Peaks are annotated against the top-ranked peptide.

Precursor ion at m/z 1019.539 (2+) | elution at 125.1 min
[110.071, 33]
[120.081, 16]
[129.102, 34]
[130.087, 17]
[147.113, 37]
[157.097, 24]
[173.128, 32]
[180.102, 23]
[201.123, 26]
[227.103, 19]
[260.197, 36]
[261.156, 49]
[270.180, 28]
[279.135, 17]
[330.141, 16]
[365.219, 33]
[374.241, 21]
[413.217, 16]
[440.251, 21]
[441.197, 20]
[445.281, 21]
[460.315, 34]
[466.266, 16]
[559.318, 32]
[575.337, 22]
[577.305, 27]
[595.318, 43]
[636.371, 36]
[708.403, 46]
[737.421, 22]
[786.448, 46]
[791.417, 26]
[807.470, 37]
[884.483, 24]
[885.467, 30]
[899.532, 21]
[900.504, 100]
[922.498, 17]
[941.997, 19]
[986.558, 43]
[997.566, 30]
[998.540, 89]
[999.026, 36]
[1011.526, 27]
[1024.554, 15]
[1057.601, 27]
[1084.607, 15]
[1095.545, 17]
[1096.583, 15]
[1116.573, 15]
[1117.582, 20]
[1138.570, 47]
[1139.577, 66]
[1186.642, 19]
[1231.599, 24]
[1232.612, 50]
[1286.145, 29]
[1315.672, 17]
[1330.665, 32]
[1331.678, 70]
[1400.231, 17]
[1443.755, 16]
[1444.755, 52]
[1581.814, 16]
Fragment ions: 147.113 y1 +K, 260.197 y2 +I, 460.315 y4 +SI, 575.337 y5 +D, 900.504 y8 +PEV, 1116.573 y10 +TD, 1231.599 y11 +D, 1330.665 y12 +V, 1443.755 y13 +L, 157.097 b1 +(carb)-L, 270.180 b2 +I, 595.318 b5 +TSH, 708.403 b6 +L, 807.470 b7 +V, 922.498 b8 +D, 1138.570 b10 +TD, 130.087 y1-NH3, 440.251 b4-H2O, 577.305 b5-H2O, 129.102 a1, 441.197 int. DPEV, 110.071 imm. H, 1117.582 y10 isotope, 1139.577 b10 isotope
Candidate sequences:
1) (carb)-LITSHLVDTDPEVDSIIK (probable, 90%)
PTMs: carbamylation on the N-terminus
Molecular formula: C89H148N22O32
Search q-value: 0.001

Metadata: Cleavage enzyme: trypsin. The fragmentation method was HCD.